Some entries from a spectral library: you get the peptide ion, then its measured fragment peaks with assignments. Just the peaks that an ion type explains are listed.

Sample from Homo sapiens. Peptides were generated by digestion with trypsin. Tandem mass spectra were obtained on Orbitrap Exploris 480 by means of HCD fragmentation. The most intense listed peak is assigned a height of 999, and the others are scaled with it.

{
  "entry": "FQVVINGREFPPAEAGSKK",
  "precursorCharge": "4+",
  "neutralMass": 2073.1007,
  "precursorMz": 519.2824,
  "mz": [120.081, 129.102, 130.086, 147.112, 276.133, 375.201, 433.733, 490.237, 490.304, 522.281, 619.339, 690.377, 744.377, 787.431, 800.929, 801.424],
  "intensity": [999, 393, 79, 123, 163, 47, 50, 60, 54, 57, 68, 56, 72, 116, 98, 109],
  "label": ["Imm-F", "y1-H2O", "y1-NH3", "y1", "b2", "b3", "y9-H2O++", "int GREF", "y5", "b9++", "y6", "y7", "y14++", "y8", "y15++", "y15++ 13C"]
}
Assignment confidence: 0.99

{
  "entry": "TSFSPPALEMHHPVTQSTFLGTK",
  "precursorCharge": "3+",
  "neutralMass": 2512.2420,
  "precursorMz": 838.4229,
  "mz": [120.081, 129.102, 130.087, 147.113, 157.097, 161.092, 171.077, 185.092, 189.086, 201.124, 207.113, 235.106, 305.183, 318.145, 336.154, 405.178, 418.267, 423.189, 589.825, 639.314, 658.350, 679.323, 753.408, 881.463, 948.983, 949.479, 982.526, 988.497, 997.512, 1037.040, 1037.525, 1046.041, 1089.562, 1160.633, 1163.085, 1178.644, 1315.694, 1452.766],
  "intensity": [999, 356, 82, 184, 153, 248, 85, 85, 286, 79, 120, 177, 136, 322, 80, 86, 99, 90, 131, 77, 70, 81, 81, 73, 75, 109, 224, 105, 487, 72, 80, 773, 238, 72, 105, 647, 181, 78],
  "label": ["Imm-F", "y1-H2O", "y1-NH3", "y1", "int SP-CO", "a2", "b2-H2O", "int SP", "b2", "y4-NH3++", "int SF-CO", "int SF", "y3", "b3-H2O", "b3", "b4-H2O", "y4", "b4", "y11++", "int PPALEM", "y12++", "int PALEMH", "y7", "y8", "y17++", "y17++ 13C", "y9", "y18-H2O++", "y18++", "y19-H2O++", "y19-NH3++", "y19++", "y20++", "y11-H2O", "y21++", "y11", "y12", "y13"]
}
Assignment confidence: 0.99

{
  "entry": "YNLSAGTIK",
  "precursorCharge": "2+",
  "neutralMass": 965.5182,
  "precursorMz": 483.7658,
  "mz": [129.102, 130.086, 136.076, 147.113, 250.119, 260.197, 261.087, 278.113, 489.300, 576.338, 606.291, 689.418, 786.434, 803.459],
  "intensity": [318, 114, 999, 172, 52, 51, 82, 148, 125, 160, 58, 127, 55, 67],
  "label": ["y1-H2O", "y1-NH3", "Imm-Y", "y1", "a2", "y2", "b2-NH3", "b2", "y5", "y6", "b6", "y7", "y8-NH3", "y8"]
}
Assignment confidence: 0.99

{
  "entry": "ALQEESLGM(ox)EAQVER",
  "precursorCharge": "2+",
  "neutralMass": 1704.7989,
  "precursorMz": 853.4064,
  "mz": [157.133, 175.119, 185.129, 230.113, 240.098, 242.149, 258.109, 304.162, 313.188, 369.140, 371.193, 387.150, 403.228, 442.229, 531.288, 571.272, 602.326, 731.363, 752.342, 814.407, 871.426, 878.398, 935.426, 984.508, 1048.517, 1071.541, 1135.540, 1200.585, 1264.584, 1329.623, 1375.622, 1393.623, 1457.678, 1504.666, 1521.677],
  "intensity": [458, 347, 333, 108, 120, 231, 313, 251, 250, 92, 153, 193, 223, 141, 210, 92, 293, 259, 209, 143, 921, 166, 999, 281, 551, 529, 551, 362, 342, 465, 69, 327, 77, 74, 69],
  "label": ["a2", "y1", "b2", "int QE-CO", "int QE-H2O", "int LQ", "int QE", "y2", "b3", "int QEE-H2O", "int LQE", "int QEE", "y3", "b4", "y4", "b5", "y5", "y6", "y13-H2O++", "y7-CH4SO", "y8-CH4SO", "y7", "y8", "y9-CH4SO", "y9", "y10-CH4SO", "y10", "y11-CH4SO", "y11", "y12-CH4SO", "y12-H2O", "y12", "y13-CH4SO", "y13-NH3", "y13"]
}
Assignment confidence: 0.99

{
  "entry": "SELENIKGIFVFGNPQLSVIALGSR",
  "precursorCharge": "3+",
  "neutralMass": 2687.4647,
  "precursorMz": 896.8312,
  "mz": [120.081, 175.119, 189.087, 198.124, 217.081, 226.119, 228.136, 242.150, 243.133, 247.144, 318.181, 319.137, 330.166, 339.204, 357.175, 432.257, 459.210, 503.293, 513.306, 556.231, 562.328, 570.839, 573.246, 616.377, 669.312, 686.334, 715.448, 802.478, 871.457, 878.952, 915.561, 984.539, 1026.607, 1043.618, 1131.605, 1140.674, 1230.671, 1254.713, 1311.740, 1377.743, 1434.768, 1458.797, 1548.802],
  "intensity": [690, 127, 92, 86, 192, 559, 56, 58, 82, 59, 57, 77, 72, 187, 80, 154, 60, 354, 67, 56, 134, 517, 107, 476, 108, 185, 303, 980, 116, 77, 894, 265, 83, 268, 206, 999, 235, 76, 185, 64, 84, 96, 232],
  "label": ["Imm-F", "y1", "a2", "int PQ-CO", "b2", "int PQ", "int NI", "int QL", "int EL", "int FV", "int GIF", "int FGN", "b3", "int PQL", "int LEN", "y4", "b4", "y5", "y10-H2O++", "b5-NH3", "y11-NH3++", "y11++", "b5", "y6", "b6-NH3", "b6", "y7", "y8", "b8", "b16-NH3++", "y9", "b9", "y10-NH3", "y10", "b10", "y11", "b11", "y12", "y13", "b12", "b13", "y14", "b14"]
}
Assignment confidence: 0.99